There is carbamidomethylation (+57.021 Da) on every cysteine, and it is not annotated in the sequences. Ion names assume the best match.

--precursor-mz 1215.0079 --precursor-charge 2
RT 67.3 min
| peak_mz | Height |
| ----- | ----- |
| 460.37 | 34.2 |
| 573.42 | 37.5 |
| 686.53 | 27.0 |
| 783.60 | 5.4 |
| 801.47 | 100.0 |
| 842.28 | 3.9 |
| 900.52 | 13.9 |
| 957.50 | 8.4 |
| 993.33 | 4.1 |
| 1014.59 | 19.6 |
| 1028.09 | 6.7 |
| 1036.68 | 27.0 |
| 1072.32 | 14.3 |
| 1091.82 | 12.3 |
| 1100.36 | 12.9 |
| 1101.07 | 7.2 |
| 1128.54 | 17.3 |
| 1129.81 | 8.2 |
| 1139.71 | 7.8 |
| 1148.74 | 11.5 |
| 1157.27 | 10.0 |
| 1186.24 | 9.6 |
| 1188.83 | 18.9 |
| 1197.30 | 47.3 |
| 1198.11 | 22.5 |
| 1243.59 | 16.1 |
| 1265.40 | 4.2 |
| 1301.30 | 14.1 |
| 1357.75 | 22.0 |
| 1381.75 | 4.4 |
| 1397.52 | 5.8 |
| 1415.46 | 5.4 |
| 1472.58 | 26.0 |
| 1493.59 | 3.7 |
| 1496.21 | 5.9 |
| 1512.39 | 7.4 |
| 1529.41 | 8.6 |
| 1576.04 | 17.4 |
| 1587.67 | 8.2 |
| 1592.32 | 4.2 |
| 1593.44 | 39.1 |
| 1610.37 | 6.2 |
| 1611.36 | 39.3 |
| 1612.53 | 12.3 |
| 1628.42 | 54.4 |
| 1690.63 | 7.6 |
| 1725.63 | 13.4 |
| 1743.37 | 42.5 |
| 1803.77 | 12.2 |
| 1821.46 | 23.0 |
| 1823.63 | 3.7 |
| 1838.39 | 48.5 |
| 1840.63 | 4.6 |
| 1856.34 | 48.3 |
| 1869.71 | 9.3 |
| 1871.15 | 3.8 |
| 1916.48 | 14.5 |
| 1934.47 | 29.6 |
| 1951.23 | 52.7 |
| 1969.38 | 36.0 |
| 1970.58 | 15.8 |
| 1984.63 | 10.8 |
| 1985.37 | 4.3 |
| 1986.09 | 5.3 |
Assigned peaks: 460.37 y4, 573.42 y5 +L, 686.53 y6 +I, 801.47 y7 +D, 900.52 y8 +V, 1014.59 y9 +N, 1128.54 y10 +N, 1243.59 y11 +D, 1357.75 y12 +N, 1472.58 y13 +D, 1587.67 y14 +D, 1869.71 y17 +N[Ammonia-loss]GQ, 1984.63 y18 +D, 1036.68 y19++ +S, 1100.36 y20++ +Q, 842.28 b8, 957.50 b9 +D, 1072.32 b10 +D, 1186.24 b11 +N, 1301.30 b12 +D, 1415.46 b13 +N, 1529.41 b14 +N, 1628.42 b15 +V, 1743.37 b16 +D, 1148.74 y21-H2O++, 1397.52 b13-H2O, 1512.39 b14-NH3, 1610.37 b15-H2O, 1725.63 b16-H2O
Call: DNQSDN[Ammonia-loss]GQDDNDNNVDILGDLR (toss-up, 40%); or DNQSDNGQ[Ammonia-loss]DDNDNNVDILGDLR (long shot, 25%)
The peaks do not settle the modification site.
Observed mass: 2428.001 Da

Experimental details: The sample analysed here came from Nephila pilipes. Experimental condition: material: dragline silk. Protease used: trypsin. Source instrument: LTQ Orbitrap. Fragment tolerance: 0.5 m/z.